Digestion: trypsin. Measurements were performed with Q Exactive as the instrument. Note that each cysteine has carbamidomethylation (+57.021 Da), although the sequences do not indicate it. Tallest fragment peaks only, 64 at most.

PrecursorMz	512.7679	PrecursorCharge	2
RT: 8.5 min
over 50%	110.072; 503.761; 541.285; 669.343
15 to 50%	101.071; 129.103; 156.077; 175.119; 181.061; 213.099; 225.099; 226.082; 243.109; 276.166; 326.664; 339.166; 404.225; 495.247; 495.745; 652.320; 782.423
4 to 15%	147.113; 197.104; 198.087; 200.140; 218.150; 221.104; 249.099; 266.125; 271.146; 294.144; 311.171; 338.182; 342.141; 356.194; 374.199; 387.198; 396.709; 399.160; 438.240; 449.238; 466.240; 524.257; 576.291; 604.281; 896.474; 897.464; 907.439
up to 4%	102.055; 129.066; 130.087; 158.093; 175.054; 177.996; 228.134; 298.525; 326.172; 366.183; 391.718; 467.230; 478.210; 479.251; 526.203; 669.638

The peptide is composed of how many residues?
It contains 8 residues.

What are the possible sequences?
QNLQHQTR 0.99

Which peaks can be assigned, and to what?
175.119 [y1], 276.166 [y2], 404.225 [y3], 541.285 [y4], 271.146 [y4^2], 669.343 [y5], 782.423 [y6], 391.718 [y6^2], 896.474 [y7], 243.109 [b2], 356.194 [b3], 158.093 [y1-17], 387.198 [y3-17], 524.257 [y4-17], 652.320 [y5-17], 326.172 [y5-18^2], 326.664 [y5-17^2], 225.099 [b2-18], 226.082 [b2-17], 338.182 [b3-18], 339.166 [b3-17], 466.240 [b4-18], 467.230 [b4-17], 604.281 [b5-17], 366.183 [b6-18^2], 101.071 [a1], 503.761 [precursor-18^2], 200.140 [internal NL-28], 228.134 [internal NL], 266.125 [internal QH], 110.072 [imm(H)]

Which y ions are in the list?
y1, y2, y3, y4, y5, y6 and y7.

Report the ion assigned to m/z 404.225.
What appears at m/z 404.225 is y3, namely the last 3 residues (QTR), charge 1+.

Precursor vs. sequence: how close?
Compared with the calculated m/z (512.7678), the error amounts to +0.3 ppm.

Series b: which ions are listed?
b2 and b3.